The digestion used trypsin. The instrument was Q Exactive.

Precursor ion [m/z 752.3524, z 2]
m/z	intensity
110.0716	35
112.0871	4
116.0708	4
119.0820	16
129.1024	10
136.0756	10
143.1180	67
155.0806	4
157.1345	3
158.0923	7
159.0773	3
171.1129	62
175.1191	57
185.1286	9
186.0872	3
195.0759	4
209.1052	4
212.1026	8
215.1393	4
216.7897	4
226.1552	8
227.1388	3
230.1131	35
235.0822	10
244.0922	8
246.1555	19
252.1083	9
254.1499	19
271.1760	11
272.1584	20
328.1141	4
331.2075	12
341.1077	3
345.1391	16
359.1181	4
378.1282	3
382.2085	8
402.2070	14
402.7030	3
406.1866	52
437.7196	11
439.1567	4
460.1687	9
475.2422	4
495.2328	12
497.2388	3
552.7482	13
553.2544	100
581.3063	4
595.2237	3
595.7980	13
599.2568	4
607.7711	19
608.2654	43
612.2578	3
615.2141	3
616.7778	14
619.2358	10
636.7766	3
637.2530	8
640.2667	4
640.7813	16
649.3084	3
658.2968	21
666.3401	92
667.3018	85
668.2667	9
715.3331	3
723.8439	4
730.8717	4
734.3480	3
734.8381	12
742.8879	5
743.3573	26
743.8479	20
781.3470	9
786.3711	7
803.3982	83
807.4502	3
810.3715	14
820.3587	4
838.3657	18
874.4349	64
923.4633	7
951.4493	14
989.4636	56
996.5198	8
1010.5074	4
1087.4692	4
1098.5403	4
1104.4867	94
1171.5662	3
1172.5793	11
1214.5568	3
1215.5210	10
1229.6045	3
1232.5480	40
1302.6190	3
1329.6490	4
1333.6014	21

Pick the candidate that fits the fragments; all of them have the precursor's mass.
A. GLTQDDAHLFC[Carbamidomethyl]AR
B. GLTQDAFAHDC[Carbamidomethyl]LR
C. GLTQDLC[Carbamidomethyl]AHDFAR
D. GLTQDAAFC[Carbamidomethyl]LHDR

Candidate A.

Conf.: 99%
Peak assignments: {"110.0716": "Imm-H", "112.0871": "Imm-R-NH3", "143.1180": "a2", "158.0923": "y1-NH3", "171.1129": "b2", "175.1191": "y1", "209.1052": "AH internal", "212.1026": "TQ-H2O internal", "215.1393": "LT internal", "230.1131": "TQ internal", "244.0922": "QD internal", "246.1555": "y2", "254.1499": "b3-H2O", "272.1584": "b3", "345.1391": "TQD internal", "359.1181": "QDD internal", "382.2085": "b4-H2O", "402.2070": "y6++", "406.1866": "y3", "437.7196": "y7++", "439.1567": "DDAH internal", "460.1687": "TQDD internal", "495.2328": "y8++", "497.2388": "b5-H2O", "552.7482": "y9++", "553.2544": "y4", "607.7711": "y10-H2O++", "608.2654": "y10-NH3++", "612.2578": "b6-H2O", "616.7778": "y10++", "649.3084": "y5-NH3", "658.2968": "y11-H2O++", "666.3401": "y5", "667.3018": "y11++", "715.3331": "y12-NH3++", "723.8439": "y12++", "743.8479": "p-NH3++", "786.3711": "y6-NH3", "803.3982": "y6", "810.3715": "a8", "820.3587": "b8-H2O", "838.3657": "b8", "874.4349": "y7", "923.4633": "a9", "951.4493": "b9", "989.4636": "y8", "1087.4692": "y9-NH3", "1104.4867": "y9", "1215.5210": "y10-NH3", "1232.5480": "y10", "1333.6014": "y11"}